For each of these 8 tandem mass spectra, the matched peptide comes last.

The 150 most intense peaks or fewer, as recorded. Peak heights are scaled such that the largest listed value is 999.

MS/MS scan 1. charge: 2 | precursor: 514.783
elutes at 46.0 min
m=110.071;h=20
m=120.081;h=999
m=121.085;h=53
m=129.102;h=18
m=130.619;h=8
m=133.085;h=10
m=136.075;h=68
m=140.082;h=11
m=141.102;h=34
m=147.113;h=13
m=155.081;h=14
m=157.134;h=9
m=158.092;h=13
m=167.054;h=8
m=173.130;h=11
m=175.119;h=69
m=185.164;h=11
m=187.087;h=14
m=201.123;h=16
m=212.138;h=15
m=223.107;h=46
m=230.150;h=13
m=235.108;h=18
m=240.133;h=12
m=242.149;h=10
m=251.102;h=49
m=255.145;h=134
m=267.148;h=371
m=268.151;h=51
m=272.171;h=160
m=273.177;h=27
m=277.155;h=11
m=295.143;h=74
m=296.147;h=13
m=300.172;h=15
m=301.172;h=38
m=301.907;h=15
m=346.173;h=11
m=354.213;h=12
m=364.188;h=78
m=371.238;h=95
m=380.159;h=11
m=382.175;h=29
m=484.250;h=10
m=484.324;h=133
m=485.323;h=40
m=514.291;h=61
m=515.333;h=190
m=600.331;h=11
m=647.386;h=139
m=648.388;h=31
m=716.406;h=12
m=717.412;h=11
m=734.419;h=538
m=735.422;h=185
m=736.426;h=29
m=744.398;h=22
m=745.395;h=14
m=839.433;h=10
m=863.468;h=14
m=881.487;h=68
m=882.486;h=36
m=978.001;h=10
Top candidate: FFSYLVPR
Match probability: 99%
Share of listed intensity explained: 85%
Order not fixed by the main ion series: none
Peaks accounted for: 120.081 F immonium, 121.085 F immonium M+1, 136.075 Y immonium, 158.092 y1-NH3, 175.119 y1, 223.107 int SY-CO, 235.108 int FS, 251.102 int SY, 255.145 y2-NH3, 267.148 a2, 268.151 a2 M+1, 272.171 y2, 273.177 y2 M+1, 277.155 int YL, 295.143 b2, 296.147 b2 M+1, 346.173 int SYL-H2O, 354.213 y3-NH3, 364.188 int SYL, 371.238 y3, 382.175 b3, 484.324 y4, 485.323 y4 M+1, 647.386 y5, 648.388 y5 M+1, 716.406 y6-H2O, 717.412 y6-H2O M+1, 734.419 y6, 735.422 y6 M+1, 736.426 y6 M+2, 863.468 y7-H2O, 881.487 y7, 882.486 y7 M+1

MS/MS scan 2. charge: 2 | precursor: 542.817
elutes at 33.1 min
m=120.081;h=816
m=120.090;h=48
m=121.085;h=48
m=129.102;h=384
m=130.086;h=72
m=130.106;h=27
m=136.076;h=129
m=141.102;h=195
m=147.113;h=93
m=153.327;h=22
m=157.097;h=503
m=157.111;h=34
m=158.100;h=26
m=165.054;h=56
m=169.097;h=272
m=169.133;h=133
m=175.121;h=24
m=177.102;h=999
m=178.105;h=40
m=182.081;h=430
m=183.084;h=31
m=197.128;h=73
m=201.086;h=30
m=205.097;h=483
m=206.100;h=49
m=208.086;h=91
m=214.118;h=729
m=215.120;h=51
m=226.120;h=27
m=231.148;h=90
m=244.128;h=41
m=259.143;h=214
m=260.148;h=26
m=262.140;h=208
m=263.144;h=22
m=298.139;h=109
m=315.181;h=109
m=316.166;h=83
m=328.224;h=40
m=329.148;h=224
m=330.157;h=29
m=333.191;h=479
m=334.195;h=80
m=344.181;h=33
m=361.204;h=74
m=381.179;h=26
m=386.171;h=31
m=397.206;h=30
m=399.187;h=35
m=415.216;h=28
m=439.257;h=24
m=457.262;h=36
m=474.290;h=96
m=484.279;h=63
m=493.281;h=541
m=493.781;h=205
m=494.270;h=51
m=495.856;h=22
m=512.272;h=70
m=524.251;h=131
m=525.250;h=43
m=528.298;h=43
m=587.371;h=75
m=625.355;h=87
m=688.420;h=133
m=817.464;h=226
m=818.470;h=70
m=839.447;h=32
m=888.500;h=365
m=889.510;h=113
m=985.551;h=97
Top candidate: VPAETLLVDK
Match probability: 99%
Share of listed intensity explained: 34%
Order not fixed by the main ion series: none
Peaks accounted for: 129.102 y1-H2O, 130.086 y1-NH3, 130.106 y1-H2O M+1, 147.113 y1, 169.133 a2, 197.128 b2, 244.128 y2-H2O, 262.140 y2, 263.144 y2 M+1, 298.139 int PAE, 328.224 int TLL, 344.181 y3-NH3, 361.204 y3, 397.206 b4, 399.187 int PAET, 415.216 int AETL, 457.262 y4-NH3, 474.290 y4, 484.279 y9-H2O++, 493.281 y9++, 493.781 y9++ M+1, 512.272 int PAETL, 587.371 y5, 625.355 int PAETLL, 688.420 y6, 817.464 y7, 818.470 y7 M+1, 888.500 y8, 889.510 y8 M+1, 985.551 y9

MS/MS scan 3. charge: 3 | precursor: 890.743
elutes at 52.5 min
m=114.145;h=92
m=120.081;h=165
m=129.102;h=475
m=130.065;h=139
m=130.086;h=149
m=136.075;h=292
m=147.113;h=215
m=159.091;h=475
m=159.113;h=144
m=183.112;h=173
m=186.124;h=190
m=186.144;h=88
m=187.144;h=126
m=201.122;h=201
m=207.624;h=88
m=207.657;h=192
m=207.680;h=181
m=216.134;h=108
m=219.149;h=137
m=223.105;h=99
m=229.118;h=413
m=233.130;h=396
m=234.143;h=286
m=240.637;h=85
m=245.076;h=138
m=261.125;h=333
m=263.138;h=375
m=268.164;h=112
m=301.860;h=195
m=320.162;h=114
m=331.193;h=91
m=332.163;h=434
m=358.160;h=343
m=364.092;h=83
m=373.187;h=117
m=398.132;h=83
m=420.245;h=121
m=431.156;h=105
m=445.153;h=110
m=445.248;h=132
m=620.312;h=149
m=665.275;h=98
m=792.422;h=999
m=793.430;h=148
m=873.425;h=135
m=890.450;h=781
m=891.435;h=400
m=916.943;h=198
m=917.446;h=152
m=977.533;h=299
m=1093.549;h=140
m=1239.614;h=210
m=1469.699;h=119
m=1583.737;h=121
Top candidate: IDEWM[+15.9949]M[+15.9949]SYLTEFDGKPFQSVSK
Match probability: 99%
Share of listed intensity explained: 54%
Order not fixed by the main ion series: I1-D2, W4-M6, Y8-L9, T10-E11, F12-D13, G14-K15, P16-Q18, S19-V20
Peaks accounted for: 120.081 F immonium, 129.102 y1-H2O, 130.086 y1-NH3, 136.075 Y immonium, 147.113 y1, 159.091 W immonium, 186.124 int GK, 201.122 a2, 216.134 y2-H2O, 229.118 b2, 234.143 y2, 245.076 int DE, 358.160 b3, 373.187 int PFQ, 398.132 int M[+15.9949]SY, 420.245 y4, 431.156 int DEW, 620.312 y11++, 792.422 y7, 793.430 y7 M+1, 873.425 y15++, 916.943 y16++, 917.446 y16++ M+1, 977.533 y9, 1239.614 y11, 1469.699 y13

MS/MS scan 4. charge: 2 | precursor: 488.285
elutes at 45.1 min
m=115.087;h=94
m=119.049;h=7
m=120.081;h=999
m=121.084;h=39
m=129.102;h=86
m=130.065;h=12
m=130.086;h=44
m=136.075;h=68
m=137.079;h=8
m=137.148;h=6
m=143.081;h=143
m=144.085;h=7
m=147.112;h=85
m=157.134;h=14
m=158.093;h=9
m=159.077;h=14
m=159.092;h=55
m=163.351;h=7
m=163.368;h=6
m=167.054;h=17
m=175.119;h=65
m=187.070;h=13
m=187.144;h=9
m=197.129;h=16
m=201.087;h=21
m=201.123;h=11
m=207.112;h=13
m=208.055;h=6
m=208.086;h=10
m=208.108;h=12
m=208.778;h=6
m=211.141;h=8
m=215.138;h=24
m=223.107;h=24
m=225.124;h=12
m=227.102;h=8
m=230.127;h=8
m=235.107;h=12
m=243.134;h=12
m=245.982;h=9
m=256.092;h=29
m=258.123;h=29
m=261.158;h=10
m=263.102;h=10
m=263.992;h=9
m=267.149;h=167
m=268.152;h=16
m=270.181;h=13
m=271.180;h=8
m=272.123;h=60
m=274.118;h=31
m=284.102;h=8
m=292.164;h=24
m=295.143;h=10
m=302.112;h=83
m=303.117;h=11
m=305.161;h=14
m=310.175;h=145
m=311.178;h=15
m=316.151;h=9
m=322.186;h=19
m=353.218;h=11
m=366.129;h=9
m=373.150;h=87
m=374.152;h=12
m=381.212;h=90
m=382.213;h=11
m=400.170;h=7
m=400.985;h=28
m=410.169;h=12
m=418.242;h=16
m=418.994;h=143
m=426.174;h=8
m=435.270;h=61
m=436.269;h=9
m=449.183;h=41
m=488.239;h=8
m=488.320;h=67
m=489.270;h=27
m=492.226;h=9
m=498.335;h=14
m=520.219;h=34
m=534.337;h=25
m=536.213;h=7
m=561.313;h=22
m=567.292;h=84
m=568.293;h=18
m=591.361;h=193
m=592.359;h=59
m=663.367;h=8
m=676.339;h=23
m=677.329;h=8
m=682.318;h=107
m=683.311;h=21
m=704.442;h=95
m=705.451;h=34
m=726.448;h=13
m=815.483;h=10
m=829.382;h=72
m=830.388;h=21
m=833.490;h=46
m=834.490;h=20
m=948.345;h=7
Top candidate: AAELGVLFR
Match probability: 99%
Share of listed intensity explained: 48%
Order not fixed by the main ion series: none
Peaks accounted for: 115.087 a2, 120.081 F immonium, 121.084 F immonium M+1, 143.081 b2, 144.085 b2 M+1, 158.093 y1-NH3, 175.119 y1, 201.087 int AE, 215.138 int EL-CO, 225.124 int EL-H2O, 243.134 int EL, 261.158 int LF, 270.181 int LGV, 272.123 b3, 305.161 y2-NH3, 322.186 y2, 418.242 y3-NH3, 435.270 y3, 534.337 y4, 591.361 y5, 592.359 y5 M+1, 704.442 y6, 705.451 y6 M+1, 815.483 y7-H2O, 833.490 y7, 834.490 y7 M+1

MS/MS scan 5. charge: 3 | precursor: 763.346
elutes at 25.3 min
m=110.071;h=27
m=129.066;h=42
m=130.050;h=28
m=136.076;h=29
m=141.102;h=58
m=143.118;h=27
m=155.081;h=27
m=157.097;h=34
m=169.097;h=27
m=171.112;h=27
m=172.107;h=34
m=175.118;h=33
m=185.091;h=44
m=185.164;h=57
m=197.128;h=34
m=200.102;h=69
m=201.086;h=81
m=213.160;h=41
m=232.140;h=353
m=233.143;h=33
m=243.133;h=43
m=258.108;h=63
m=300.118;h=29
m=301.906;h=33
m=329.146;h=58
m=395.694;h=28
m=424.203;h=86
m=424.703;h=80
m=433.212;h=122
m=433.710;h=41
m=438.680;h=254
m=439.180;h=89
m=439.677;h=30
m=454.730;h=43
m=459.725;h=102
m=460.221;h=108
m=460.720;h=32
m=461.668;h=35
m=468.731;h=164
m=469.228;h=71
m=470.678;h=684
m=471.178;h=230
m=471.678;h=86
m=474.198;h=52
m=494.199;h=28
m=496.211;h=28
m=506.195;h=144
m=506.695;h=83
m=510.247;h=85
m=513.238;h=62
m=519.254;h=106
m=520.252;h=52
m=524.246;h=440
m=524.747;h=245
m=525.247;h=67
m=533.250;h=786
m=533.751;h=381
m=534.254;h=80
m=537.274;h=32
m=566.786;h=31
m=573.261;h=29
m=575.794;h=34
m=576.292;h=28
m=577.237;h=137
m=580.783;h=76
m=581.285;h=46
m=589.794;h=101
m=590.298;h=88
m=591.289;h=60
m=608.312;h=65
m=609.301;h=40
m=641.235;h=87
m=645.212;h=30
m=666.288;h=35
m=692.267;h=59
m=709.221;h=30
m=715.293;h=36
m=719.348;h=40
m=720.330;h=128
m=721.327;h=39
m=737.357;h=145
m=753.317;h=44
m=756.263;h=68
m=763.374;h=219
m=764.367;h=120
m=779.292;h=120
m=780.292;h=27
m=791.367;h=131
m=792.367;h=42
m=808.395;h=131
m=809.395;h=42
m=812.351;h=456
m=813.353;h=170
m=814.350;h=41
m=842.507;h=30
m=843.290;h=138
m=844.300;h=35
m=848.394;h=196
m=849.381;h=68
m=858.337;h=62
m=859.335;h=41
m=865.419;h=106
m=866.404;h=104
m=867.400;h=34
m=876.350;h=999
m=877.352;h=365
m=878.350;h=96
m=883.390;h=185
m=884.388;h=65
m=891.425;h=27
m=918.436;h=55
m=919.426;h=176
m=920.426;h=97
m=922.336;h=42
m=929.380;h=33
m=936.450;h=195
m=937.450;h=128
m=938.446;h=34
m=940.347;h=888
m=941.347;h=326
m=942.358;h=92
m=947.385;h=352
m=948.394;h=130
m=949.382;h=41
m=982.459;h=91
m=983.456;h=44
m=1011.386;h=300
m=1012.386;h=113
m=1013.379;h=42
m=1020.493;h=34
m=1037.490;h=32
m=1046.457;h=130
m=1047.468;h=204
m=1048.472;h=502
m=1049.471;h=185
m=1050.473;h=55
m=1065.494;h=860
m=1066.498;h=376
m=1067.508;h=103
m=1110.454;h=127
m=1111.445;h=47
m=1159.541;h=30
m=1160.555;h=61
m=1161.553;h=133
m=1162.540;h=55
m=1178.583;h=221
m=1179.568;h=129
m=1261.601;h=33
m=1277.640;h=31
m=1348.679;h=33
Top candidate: QALSHAEAGAEIVAPSDM[+15.9949]M[+15.9949]DGR
Match probability: 99%
Share of listed intensity explained: 83%
Order not fixed by the main ion series: Q1-A2, L3-H5, M19-D20
Peaks accounted for: 110.071 H immonium, 129.066 int AG, 141.102 int AP-CO, 143.118 int VA-CO, 157.097 int PS-CO, 169.097 int AP, 171.112 int VA, 172.107 a2, 175.118 y1, 185.091 int PS, 185.164 int IV-CO, 200.102 b2, 201.086 int AE, 213.160 int IV, 232.140 y2, 233.143 y2 M+1, 243.133 int EI, 258.108 int EAG, 300.118 int PSD, 329.146 int AEAG, 395.694 b8-H2O++, 424.203 b9-H2O++, 424.703 b9-H2O++ M+1, 433.212 b9++, 433.710 b9++ M+1, 438.680 y8-CH4SO++, 439.180 y8-CH4SO++ M+1, 439.677 y8-CH4SO++ M+2, 459.725 b10-H2O++, 460.221 b10-NH3++, 460.720 b10-NH3++ M+1, 461.668 y8-H2O++, 468.731 b10++, 469.228 b10++ M+1, 470.678 y8++, 471.178 y8++ M+1, 471.678 y8++ M+2, 474.198 y9-CH4SO++, 494.199 y4, 506.195 y9++, 506.695 y9++ M+1, 524.246 b11-H2O++, 524.747 b11-H2O++ M+1, 525.247 b11-H2O++ M+2, 533.250 b11++, 533.751 b11++ M+1, 534.254 b11++ M+2, 537.274 b5, 577.237 y5-CH4SO, 580.783 b12-H2O++, 581.285 b12-H2O++ M+1, 589.794 b12++, 590.298 b12++ M+1, 591.289 b6-NH3, 608.312 b6, 641.235 y5, 692.267 y6-CH4SO, 719.348 b7-H2O, 720.330 b7-NH3, 721.327 b7-NH3 M+1, 737.357 b7, 756.263 y6, 779.292 y7-CH4SO, 780.292 y7-CH4SO M+1, 791.367 b8-NH3, 792.367 b8-NH3 M+1, 808.395 b8, 809.395 b8 M+1, 843.290 y7, 844.300 y7 M+1, 848.394 b9-NH3, 865.419 b9, 876.350 y8-CH4SO, 877.352 y8-CH4SO M+1, 878.350 y8-CH4SO M+2, 918.436 b10-H2O, 919.426 b10-NH3, 920.426 b10-NH3 M+1, 922.336 y8-H2O, 936.450 b10, 937.450 b10 M+1, 938.446 b10 M+2, 940.347 y8, 941.347 y8 M+1, 942.358 y8 M+2, 947.385 y9-CH4SO, 948.394 y9-CH4SO M+1, 1011.386 y9, 1012.386 y9 M+1, 1046.457 y10-CH4SO, 1047.468 b11-H2O, 1048.472 b11-NH3, 1049.471 b11-NH3 M+1, 1050.473 b11-NH3 M+2, 1065.494 b11, 1066.498 b11 M+1, 1067.508 b11 M+2, 1110.454 y10, 1159.541 y11-CH4SO, 1160.555 b12-H2O, 1161.553 b12-NH3, 1178.583 b12, 1277.640 b13, 1348.679 b14

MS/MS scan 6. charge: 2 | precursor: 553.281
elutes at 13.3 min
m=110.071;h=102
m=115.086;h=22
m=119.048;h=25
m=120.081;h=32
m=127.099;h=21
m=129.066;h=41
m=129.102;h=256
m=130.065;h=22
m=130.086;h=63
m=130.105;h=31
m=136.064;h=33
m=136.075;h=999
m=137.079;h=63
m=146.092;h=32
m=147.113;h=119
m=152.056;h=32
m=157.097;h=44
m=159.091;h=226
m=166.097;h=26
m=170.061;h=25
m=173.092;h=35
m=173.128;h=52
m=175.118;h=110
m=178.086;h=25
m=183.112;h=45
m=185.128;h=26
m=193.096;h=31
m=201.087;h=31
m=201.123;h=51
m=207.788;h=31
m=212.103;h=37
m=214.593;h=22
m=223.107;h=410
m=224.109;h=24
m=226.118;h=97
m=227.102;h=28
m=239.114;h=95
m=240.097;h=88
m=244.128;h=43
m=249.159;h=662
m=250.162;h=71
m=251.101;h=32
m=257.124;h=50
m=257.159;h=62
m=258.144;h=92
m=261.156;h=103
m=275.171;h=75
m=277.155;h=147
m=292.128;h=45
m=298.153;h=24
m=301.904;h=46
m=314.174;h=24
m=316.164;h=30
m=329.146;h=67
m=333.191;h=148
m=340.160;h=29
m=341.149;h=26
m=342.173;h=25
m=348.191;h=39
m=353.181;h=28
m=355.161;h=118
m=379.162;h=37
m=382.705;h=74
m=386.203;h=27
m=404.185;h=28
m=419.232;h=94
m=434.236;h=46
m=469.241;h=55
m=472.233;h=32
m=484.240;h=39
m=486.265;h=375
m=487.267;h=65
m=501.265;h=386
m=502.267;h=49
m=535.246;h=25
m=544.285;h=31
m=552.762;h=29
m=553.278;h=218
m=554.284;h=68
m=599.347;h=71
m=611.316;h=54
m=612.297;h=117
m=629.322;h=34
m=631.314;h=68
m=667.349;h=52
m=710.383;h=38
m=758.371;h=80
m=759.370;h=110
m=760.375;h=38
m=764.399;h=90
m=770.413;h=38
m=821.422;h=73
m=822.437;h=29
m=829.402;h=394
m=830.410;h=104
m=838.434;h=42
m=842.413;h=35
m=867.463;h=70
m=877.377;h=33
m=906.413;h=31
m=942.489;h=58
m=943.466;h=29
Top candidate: YLAEQPEQK
Match probability: 99%
Share of listed intensity explained: 53%
Order not fixed by the main ion series: P6-E7
Peaks accounted for: 129.102 y1-H2O, 130.086 y1-NH3, 130.105 y1-H2O M+1, 136.075 Y immonium, 137.079 Y immonium M+1, 147.113 y1, 173.092 int AE-CO, 185.128 int LA, 201.087 int AE, 226.118 int QP, 227.102 int PE, 249.159 a2, 250.162 a2 M+1, 257.159 y2-H2O, 258.144 y2-NH3, 275.171 y2, 277.155 b2, 329.146 int AEQ, 348.191 b3, 355.161 int EQP, 386.203 y3-H2O, 484.240 y4-NH3, 501.265 y4, 502.267 y4 M+1, 553.278 p++, 611.316 y5-H2O, 612.297 y5-NH3, 629.322 y5, 758.371 y6, 829.402 y7, 830.410 y7 M+1, 942.489 y8

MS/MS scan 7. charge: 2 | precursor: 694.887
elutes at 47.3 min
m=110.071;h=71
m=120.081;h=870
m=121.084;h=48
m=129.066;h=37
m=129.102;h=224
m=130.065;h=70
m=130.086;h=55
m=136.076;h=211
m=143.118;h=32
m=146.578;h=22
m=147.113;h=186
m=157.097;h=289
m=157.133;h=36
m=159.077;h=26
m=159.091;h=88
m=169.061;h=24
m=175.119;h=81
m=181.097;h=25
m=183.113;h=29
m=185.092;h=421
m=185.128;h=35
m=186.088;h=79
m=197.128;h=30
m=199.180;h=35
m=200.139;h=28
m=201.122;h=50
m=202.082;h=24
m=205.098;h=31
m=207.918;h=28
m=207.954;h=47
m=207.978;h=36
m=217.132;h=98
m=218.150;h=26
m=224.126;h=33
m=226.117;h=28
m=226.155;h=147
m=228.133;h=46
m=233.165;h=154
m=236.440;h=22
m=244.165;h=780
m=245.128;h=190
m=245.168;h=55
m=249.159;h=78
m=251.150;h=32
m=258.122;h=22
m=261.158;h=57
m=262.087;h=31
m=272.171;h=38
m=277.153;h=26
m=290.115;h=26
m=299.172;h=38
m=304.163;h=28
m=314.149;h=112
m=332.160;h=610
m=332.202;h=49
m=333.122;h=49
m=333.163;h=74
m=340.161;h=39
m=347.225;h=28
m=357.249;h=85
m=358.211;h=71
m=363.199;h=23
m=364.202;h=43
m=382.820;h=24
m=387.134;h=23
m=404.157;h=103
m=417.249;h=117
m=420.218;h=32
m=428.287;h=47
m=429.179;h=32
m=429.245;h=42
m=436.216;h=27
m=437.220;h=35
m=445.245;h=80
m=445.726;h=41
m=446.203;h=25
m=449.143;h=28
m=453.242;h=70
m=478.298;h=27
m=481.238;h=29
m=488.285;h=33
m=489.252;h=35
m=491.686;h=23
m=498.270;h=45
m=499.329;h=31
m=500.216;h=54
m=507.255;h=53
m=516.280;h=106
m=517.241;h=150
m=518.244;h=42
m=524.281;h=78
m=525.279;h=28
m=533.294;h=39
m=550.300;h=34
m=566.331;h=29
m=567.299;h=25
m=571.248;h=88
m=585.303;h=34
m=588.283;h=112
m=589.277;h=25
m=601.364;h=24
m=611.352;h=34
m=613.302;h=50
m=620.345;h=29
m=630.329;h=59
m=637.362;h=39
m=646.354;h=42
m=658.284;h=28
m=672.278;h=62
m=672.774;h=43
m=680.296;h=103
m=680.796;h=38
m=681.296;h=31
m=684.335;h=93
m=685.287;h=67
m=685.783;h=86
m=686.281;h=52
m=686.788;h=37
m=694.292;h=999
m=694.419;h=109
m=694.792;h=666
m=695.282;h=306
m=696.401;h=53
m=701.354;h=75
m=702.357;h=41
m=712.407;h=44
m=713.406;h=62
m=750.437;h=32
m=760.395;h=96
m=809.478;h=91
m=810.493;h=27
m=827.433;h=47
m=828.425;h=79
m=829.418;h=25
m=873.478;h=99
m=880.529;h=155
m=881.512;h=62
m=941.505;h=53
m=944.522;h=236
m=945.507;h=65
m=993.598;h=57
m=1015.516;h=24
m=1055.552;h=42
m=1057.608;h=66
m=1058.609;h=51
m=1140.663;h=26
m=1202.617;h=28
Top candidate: SPFIALNM[+15.9949]AAIPK
Match probability: 99%
Share of listed intensity explained: 49%
Order not fixed by the main ion series: S1-P2
Peaks accounted for: 120.081 F immonium, 121.084 F immonium M+1, 129.102 y1-H2O, 130.086 y1-NH3, 147.113 y1, 157.097 a2, 157.133 int IA-CO, 185.092 b2, 185.128 int IA, 200.139 int LN-CO, 217.132 int PF-CO, 226.155 y2-H2O, 228.133 int LN, 233.165 int FI-CO, 244.165 y2, 245.128 int PF, 245.168 y2 M+1, 261.158 int FI, 262.087 int NM[+15.9949], 290.115 int M[+15.9949]AA, 299.172 int ALN, 304.163 a3, 314.149 b3-H2O, 332.160 b3, 333.122 int NM[+15.9949]A, 333.163 b3 M+1, 357.249 y3, 358.211 int PFI, 404.157 int NM[+15.9949]AA, 417.249 a4, 428.287 y4, 445.245 b4, 446.203 int ALNM[+15.9949], 488.285 a5, 498.270 b5-H2O, 499.329 y5, 516.280 b5, 611.352 b6-H2O, 646.354 y6, 696.401 y7-CH4SO, 760.395 y7, 873.478 y8, 880.529 y9-CH4SO, 944.522 y9, 1057.608 y10, 1058.609 y10 M+1

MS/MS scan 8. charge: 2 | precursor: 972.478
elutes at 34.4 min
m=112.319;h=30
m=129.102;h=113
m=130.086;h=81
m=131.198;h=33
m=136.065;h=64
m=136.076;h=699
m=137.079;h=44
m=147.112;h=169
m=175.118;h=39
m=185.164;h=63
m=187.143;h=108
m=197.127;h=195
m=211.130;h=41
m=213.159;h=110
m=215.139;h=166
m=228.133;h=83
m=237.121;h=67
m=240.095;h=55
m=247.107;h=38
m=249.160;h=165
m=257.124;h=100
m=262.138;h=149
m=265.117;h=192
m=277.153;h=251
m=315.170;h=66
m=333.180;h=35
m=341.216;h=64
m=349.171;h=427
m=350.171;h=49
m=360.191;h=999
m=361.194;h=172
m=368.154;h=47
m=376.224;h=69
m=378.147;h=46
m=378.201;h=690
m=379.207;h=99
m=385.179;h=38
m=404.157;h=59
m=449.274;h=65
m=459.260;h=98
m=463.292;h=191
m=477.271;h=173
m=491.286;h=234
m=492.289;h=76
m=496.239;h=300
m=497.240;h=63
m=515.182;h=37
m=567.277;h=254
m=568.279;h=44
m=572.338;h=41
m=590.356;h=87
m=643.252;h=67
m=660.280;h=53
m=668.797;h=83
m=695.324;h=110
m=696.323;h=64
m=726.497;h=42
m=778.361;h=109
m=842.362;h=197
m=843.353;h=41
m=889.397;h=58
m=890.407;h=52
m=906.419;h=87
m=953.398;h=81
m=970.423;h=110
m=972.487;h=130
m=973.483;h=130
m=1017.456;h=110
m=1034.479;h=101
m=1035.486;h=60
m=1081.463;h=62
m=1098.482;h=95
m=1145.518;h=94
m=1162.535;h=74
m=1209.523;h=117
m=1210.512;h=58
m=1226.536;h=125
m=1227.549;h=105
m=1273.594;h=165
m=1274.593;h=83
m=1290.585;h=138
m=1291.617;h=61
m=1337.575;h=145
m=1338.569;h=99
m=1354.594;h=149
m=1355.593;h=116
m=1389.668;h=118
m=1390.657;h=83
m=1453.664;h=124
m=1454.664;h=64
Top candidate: ITYLVQQQQM[+15.9949]QAFSDK
Match probability: 99%
Share of listed intensity explained: 80%
Order not fixed by the main ion series: I1-T2
Peaks accounted for: 129.102 y1-H2O, 130.086 y1-NH3, 136.076 Y immonium, 137.079 Y immonium M+1, 147.112 y1, 185.164 int LV-CO, 187.143 a2, 197.127 b2-H2O, 213.159 int LV, 215.139 b2, 228.133 int VQ, 237.121 int TY-CO, 247.107 int TY-H2O, 249.160 int YL-CO, 257.124 int QQ, 262.138 y2, 265.117 int TY, 277.153 int YL, 341.216 int LVQ, 349.171 y3, 350.171 y3 M+1, 360.191 b3-H2O, 361.194 b3-H2O M+1, 376.224 int YLV, 378.201 b3, 379.207 b3 M+1, 385.179 int QQQ, 404.157 int QQM[+15.9949], 463.292 a4, 477.271 int TYLV, 491.286 b4, 492.289 b4 M+1, 496.239 y4, 497.240 y4 M+1, 567.277 y5, 568.279 y5 M+1, 572.338 b5-H2O, 590.356 b5, 668.797 y11-H2O++, 695.324 y6, 696.323 y6 M+1, 842.362 y7, 953.398 y8-NH3, 970.423 y8, 1034.479 y9-CH4SO, 1035.486 y9-CH4SO M+1, 1081.463 y9-NH3, 1098.482 y9, 1209.523 y10-NH3, 1226.536 y10, 1227.549 y10 M+1, 1337.575 y11-NH3, 1338.569 y11-NH3 M+1, 1354.594 y11, 1355.593 y11 M+1, 1389.668 y12-CH4SO, 1453.664 y12, 1454.664 y12 M+1

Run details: Cleaved with trypsin. Fragmentation: HCD; instrument: Q Exactive.